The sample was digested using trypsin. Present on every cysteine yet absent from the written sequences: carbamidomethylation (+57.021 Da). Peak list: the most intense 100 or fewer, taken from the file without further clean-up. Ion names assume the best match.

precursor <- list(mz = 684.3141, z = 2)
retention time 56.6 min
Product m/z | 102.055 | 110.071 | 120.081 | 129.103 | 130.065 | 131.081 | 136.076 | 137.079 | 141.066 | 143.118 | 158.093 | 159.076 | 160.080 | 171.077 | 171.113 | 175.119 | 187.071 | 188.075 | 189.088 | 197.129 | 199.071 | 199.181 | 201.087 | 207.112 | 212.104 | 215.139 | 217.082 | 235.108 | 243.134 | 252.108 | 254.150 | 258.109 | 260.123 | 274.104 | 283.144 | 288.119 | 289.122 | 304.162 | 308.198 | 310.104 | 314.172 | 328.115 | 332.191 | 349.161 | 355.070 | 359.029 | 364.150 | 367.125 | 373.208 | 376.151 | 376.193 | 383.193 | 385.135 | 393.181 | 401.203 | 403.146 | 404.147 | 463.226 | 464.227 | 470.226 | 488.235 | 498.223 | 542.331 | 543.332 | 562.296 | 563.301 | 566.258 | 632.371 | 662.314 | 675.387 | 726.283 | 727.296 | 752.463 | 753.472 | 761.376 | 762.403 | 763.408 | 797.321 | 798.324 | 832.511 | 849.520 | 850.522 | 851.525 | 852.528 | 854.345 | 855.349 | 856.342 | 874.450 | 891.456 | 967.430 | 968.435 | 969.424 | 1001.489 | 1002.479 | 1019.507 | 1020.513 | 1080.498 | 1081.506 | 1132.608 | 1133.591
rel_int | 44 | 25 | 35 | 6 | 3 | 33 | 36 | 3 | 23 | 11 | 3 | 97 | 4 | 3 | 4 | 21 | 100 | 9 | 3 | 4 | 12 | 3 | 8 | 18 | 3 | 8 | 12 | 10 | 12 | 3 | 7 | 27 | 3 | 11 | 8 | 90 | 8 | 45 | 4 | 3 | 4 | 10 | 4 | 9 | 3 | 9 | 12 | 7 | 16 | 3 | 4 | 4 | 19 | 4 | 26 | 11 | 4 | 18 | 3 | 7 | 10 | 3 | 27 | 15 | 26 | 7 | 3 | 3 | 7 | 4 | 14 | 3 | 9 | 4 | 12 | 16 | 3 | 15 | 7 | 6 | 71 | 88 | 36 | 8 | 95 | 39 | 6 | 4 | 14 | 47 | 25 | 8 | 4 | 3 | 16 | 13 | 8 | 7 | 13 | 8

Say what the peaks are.
y(1) +R (175.12), y(2) +E (304.16), y(4) +FD (566.26), y(5) +C (726.28), y(6) +A (797.32), y(7) +G (854.35), y(8) +L (967.43), b(2) +SA (159.08), b(3) +E (288.12), b(4) +I (401.20), y(1)-NH3 (158.09), b(2)-H2O (141.07), b(4)-H2O (383.19), a(2) (131.08), a(3) (260.12), a(4) (373.21), internal-AEI (314.17), imm(E) (102.06), imm(F) (120.08), b(2) M+1 (160.08), b(3) M+1 (289.12), y(6) M+1 (798.32), y(7) M+1 (855.35), y(8) M+1 (968.44)

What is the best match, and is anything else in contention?
#1 SAEILGACFDER, near certain
Probably mixed in: ESEGIPPLPLNAK/2 at m/z 682.88, with b(2) (217.08), y(3) (332.19), b(4) (403.15), y(5) (542.33), y(7) (752.46), y(8) (849.52)